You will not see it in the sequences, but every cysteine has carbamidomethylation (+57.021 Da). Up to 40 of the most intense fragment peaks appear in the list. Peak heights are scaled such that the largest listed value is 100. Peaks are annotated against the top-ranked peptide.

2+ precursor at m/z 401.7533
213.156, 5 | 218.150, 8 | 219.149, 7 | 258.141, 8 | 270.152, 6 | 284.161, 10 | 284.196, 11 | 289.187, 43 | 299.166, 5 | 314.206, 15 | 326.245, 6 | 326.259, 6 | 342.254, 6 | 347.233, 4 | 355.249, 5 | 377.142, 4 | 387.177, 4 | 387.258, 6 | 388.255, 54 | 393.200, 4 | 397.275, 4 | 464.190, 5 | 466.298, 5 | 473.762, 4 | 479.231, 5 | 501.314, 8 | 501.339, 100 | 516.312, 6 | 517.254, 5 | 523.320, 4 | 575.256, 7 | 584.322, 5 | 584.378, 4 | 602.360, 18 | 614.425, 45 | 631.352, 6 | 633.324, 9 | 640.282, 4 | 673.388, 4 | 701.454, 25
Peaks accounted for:
218.150 → y2
289.187 → y3
388.255 → y4
501.339 → y5
614.425 → y6
701.454 → y7
284.161 → b3-H2O
284.196 → int LVA
314.206 → int SIL
326.245 → int ILV
Hits: {"TSILVAAK": 0.99}
Modifications: none; Elemental formula: C36H67N9O11; Monoisotopic mass: 801.4960 Da; Precursor mass error: -4.9 ppm; Bonds covered: 6 of 7; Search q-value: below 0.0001; From protein: Uncharacterized acyltransferase C1718.04 (SPBC1718.04, Q9P7P0); Position in protein: 68-75; Species: Schizosaccharomyces pombe; Observed mass: 801.492 Da; Residues the ladder does not order: A7-K8

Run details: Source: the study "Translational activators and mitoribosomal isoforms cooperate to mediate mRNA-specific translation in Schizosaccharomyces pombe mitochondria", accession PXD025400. The sample is from Schizosaccharomyces pombe 927. The study identifies translational activators (Cbp7, Cbp8) and partners controlling Cytb and Cox1 synthesis in fission yeast mitochondria. cMyc-tagged Cbp7, Mrh5 and Ppr4 were immunoprecipitated from mitochondrial extracts, with an untagged wild type as control, and co-purifying proteins were identified by LC-MS/MS. The sample: material: mitochondria; extract: anti-cMyc immunoprecipitate. For digestion, trypsin was used. MS used: timsTOF Pro.